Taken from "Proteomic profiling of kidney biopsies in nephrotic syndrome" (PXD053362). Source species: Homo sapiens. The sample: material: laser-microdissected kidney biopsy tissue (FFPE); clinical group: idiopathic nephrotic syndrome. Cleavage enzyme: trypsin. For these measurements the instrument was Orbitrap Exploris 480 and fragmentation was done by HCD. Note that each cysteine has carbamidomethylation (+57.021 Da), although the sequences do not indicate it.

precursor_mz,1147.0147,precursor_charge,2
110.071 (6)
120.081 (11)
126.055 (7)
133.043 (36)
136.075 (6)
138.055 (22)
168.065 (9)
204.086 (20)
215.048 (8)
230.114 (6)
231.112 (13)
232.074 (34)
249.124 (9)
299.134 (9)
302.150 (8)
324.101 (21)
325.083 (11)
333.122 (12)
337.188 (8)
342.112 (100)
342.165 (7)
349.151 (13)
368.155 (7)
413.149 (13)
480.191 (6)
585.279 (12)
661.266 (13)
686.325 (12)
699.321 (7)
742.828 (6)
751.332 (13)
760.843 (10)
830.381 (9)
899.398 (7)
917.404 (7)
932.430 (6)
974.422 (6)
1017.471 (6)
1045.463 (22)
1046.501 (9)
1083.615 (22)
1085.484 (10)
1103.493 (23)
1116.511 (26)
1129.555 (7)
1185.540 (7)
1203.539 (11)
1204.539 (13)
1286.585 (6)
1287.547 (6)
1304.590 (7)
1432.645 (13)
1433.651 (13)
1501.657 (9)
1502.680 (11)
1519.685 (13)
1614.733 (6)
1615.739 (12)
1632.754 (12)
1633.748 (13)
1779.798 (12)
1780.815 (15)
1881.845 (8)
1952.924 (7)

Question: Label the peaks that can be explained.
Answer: 342.11 = y2 +CY, 413.15 = y3 +A, 661.27 = y5 +FT, 349.15 = b3 +GQY, 585.28 = b5 +VH, 686.33 = b6 +T, 830.38 = b8 +GS, 917.40 = b9 +S, 974.42 = b10 +G, 1045.46 = b11 +A, 1116.51 = b12 +A, 1203.54 = b13 +S, 1304.59 = b14 +T, 1432.65 = b15 +Q, 1519.69 = b16 +S, 1632.75 = b17 +L, 324.10 = y2-H2O, 899.40 = b9-H2O, 1185.54 = b13-H2O, 1286.59 = b14-H2O, 1287.55 = b14-NH3, 1501.66 = b16-H2O, 751.33 = b16-H2O++, 1614.73 = b17-H2O, 1615.74 = b17-NH3, 932.43 = b19-NH3++, 1017.47 = a11, 230.11 = int(TQ), 231.11 = int(FT-H2O), 232.07 = int(AC), 249.12 = int(FT), 333.12 = int(TAC), 480.19 = int(FTAC), 110.07 = H immonium, 120.08 = F immonium, 133.04 = C(cam) immonium, 136.08 = Y immonium, 1204.54 = b13 isotope, 1433.65 = b15 isotope, 1633.75 = b17 isotope

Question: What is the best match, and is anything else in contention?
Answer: GQYVHTGSSGAASTQSLFTACY
Confidence in the match: high